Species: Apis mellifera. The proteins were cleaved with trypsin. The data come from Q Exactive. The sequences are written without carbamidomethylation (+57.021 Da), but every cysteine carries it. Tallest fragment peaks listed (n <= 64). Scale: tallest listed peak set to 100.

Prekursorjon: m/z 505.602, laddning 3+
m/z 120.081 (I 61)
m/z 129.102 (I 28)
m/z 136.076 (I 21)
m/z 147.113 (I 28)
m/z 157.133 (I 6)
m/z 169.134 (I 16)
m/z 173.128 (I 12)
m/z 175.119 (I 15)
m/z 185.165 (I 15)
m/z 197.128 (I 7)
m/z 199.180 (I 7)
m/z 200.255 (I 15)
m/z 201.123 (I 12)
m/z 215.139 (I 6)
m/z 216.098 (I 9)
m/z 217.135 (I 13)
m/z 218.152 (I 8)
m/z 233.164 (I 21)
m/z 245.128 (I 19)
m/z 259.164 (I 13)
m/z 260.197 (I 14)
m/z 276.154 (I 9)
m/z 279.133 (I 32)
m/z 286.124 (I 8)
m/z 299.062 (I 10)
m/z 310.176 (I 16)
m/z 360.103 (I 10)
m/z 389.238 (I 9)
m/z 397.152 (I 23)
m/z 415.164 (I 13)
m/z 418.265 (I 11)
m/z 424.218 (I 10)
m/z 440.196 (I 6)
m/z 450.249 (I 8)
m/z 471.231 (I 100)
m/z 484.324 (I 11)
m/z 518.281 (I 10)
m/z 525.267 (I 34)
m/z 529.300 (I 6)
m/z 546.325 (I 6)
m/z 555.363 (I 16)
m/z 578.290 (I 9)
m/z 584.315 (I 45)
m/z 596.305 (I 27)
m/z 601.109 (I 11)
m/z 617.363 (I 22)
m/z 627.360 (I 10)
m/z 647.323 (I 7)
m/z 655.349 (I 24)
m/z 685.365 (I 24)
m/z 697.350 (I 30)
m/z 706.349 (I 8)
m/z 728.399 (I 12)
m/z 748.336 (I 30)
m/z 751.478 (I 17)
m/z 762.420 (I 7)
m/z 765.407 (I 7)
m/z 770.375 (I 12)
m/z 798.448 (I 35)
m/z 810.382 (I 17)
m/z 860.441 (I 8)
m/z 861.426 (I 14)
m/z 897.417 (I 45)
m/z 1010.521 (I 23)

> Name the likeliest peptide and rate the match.
RAQDLADQAQSLAK
Certainty: 0.99
Lower-ranked matches: none

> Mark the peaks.
129.102  y1-H2O+
147.113  y1+
201.123  y2-NH3+
218.152  y2+
418.265  y4+
471.231  b4+
529.300  y5-NH3+
546.325  y5+
584.315  b5+
617.363  y6+
627.360  a6+
655.349  b6+
728.399  y7-NH3+
770.375  b7+
860.441  y8+

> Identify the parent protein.
Microtubule-associated protein futsch isoform X1 (LOC409051, A0A7M7L2Y3), residues 5663 to 5676.